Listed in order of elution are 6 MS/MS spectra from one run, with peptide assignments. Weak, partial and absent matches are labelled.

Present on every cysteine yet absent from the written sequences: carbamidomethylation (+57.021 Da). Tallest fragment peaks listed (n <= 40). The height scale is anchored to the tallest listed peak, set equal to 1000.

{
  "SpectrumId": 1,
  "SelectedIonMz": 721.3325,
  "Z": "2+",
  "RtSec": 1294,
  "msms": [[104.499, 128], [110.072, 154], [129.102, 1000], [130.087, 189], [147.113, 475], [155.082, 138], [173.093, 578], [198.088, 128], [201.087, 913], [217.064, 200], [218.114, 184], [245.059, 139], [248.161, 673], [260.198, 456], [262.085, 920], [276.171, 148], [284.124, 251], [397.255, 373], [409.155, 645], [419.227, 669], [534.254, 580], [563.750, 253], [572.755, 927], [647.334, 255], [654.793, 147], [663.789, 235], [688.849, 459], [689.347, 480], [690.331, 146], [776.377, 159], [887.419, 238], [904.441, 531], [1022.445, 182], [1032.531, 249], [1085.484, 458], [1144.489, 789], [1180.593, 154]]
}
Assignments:
147.113  y1 +K
248.161  y2 +T
419.227  y4 +GN
534.254  y5 +N(deam)
647.334  y6 +L
776.377  y7 +E
904.441  y8 +Q
1032.531  y9 +K
262.085  b2 +M(ox)N
409.155  b3 +F
129.102  y1-H2O
130.087  y1-NH3
887.419  y8-NH3
198.088  b2-CH4SO
245.059  b2-NH3
688.849  precursor-CH4SO 2+
276.171  FK internal
689.347  precursor-CH4SO 2+ M+1
ID: M(ox)NFKQELN(deam)GNTK via the M+1 peak (confidence 0.60)

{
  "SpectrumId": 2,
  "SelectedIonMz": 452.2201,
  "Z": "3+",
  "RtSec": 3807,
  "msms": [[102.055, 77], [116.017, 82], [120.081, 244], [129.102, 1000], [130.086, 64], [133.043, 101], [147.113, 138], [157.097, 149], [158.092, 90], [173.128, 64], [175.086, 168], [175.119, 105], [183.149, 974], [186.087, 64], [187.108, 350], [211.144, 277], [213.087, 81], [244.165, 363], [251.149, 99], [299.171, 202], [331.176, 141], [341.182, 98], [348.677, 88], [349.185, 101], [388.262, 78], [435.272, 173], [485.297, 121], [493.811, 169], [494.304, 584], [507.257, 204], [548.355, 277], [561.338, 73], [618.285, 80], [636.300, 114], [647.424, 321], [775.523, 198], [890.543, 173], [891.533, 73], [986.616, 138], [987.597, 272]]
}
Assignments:
147.113  y1 +K
349.185  y2 +W(ox)
507.257  y4 +SA
636.300  y5 +E
186.087  b2 +NA
299.171  b3 +L
129.102  y1-H2O
130.086  y1-NH3
331.176  y2-H2O
618.285  y5-H2O
158.092  a2
102.055  imm. E
120.081  imm. F
133.043  imm. C(cam)
ID: NALFCLESAW(ox)K (confidence 0.75)

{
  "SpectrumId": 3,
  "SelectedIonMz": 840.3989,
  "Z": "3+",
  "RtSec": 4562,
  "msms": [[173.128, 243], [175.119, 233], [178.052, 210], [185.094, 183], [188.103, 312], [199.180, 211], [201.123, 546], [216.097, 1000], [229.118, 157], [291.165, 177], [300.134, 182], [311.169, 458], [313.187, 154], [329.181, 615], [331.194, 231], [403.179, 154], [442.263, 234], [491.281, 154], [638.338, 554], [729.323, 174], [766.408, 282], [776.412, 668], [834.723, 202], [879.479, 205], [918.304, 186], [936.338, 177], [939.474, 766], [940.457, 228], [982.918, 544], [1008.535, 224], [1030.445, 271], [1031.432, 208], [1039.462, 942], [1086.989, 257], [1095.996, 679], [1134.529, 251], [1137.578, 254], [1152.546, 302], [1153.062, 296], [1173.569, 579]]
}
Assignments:
982.918  y16 2+
1039.462  y17 2+ +I
1095.996  y18 2+ +I
1152.546  y19 2+ +L
216.097  b2 +NT
329.181  b3 +L
442.263  b4 +I
1086.989  y18-H2O 2+
311.169  b3-H2O
188.103  a2
834.723  precursor-NH3 3+
ID: NTLIIYLDKVSHSEDDCLAFK with a calcium ion in place of two protons (+37.947 Da); the site is not settled (confidence 0.40)

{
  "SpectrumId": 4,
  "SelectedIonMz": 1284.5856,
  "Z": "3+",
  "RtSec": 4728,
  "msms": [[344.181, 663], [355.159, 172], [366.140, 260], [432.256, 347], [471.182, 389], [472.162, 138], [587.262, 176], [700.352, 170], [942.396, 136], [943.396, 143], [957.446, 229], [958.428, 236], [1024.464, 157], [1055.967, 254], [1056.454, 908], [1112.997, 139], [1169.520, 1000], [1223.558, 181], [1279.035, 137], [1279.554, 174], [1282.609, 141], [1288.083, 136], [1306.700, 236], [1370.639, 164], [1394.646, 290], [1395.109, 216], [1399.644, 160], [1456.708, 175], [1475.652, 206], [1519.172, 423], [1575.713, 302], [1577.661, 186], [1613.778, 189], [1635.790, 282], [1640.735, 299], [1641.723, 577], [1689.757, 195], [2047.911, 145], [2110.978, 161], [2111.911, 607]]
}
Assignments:
432.256  y4
1370.639  y12
1635.790  y14 +HK
957.446  y16 2+ +YD
1223.558  y22 2+
1288.083  y23 2+ +Q(deam)
1395.109  y25 2+ +N(deam)V
587.262  b6
700.352  b7 +L
1279.554  y23-NH3 2+
355.159  b4-H2O
ID: ADSVVDLLSYN(deam)VQ(deam)GSGETTYDHKNTFTLSCDGSLR (confidence 0.65); or ADSVVDLLSYNVQ(deam)GSGETTYDHKNTFTLSCDGSLR via the M+1 peak (confidence 0.15); or ADSVVDLLSYN(deam)VQGSGETTYDHKNTFTLSCDGSLR via the M+1 peak (confidence 0.05)
Protein: Apolipoprotein B-100 (APOB, P04114)
Residues: 1393-1427
Species: Homo sapiens

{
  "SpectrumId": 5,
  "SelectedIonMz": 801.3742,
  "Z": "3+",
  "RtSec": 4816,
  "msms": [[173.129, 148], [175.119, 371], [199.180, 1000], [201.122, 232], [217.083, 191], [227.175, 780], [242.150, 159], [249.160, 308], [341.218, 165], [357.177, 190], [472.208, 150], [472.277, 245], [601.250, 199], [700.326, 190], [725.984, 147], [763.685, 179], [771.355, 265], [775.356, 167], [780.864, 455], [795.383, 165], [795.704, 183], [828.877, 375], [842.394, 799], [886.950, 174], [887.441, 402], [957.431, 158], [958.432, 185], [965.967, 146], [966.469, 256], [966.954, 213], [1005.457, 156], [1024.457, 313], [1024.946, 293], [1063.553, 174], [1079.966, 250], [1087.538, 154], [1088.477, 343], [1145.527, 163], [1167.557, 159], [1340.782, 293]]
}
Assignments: none
ID: unknown

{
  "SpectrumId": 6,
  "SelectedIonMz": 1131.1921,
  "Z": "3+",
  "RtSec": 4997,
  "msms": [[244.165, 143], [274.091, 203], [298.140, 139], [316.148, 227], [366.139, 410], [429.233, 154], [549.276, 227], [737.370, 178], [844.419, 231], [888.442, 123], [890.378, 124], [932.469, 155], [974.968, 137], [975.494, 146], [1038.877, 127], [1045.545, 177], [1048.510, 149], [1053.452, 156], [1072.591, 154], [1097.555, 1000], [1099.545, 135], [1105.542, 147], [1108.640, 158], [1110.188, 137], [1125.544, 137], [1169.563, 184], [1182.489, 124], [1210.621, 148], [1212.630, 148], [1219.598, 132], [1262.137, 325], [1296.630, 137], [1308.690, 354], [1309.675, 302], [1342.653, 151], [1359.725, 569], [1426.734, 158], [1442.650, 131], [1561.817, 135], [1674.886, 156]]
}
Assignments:
1053.452  y9
1182.489  y10 +E
1442.650  y12 +FL
737.370  b13 2+
844.419  b15 2+ +VD
1105.542  b19 2+
1219.598  b21 2+ +EV
890.378  y8-CH4SO
1342.653  b12-NH3
ID: GRFPLYNLGFGHNVDFN(deam)FLEVMSM(ox)ENNGR (confidence 0.20); or GRFPLYNLGFGHNVDFN(deam)FLEVM(ox)SMENNGR (confidence 0.15); or GRFPLYNLGFGHNVDFNFLEVMSM(ox)ENNGR via the M+1 peak (confidence 0.10)

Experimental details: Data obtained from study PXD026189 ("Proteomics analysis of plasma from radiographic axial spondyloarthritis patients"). Sample origin: Homo sapiens. Plasma proteomics of biologic-naive axial spondyloarthritis patients before and during treatment with the TNF inhibitor adalimumab, sampled at baseline, day 3-5, week 2 and week 14. Patients were classified as responders or non-responders by ASAS20 at week 14 to find markers of treatment effect and response. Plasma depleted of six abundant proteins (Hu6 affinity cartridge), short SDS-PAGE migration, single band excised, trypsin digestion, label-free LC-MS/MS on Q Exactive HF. Conditions of this sample: material: depleted plasma; time: baseline; treatment: none (pre-treatment); clinical group: axial spondyloarthritis, non-responder. Protease used: trypsin. The mass spectrometer was Q Exactive HF.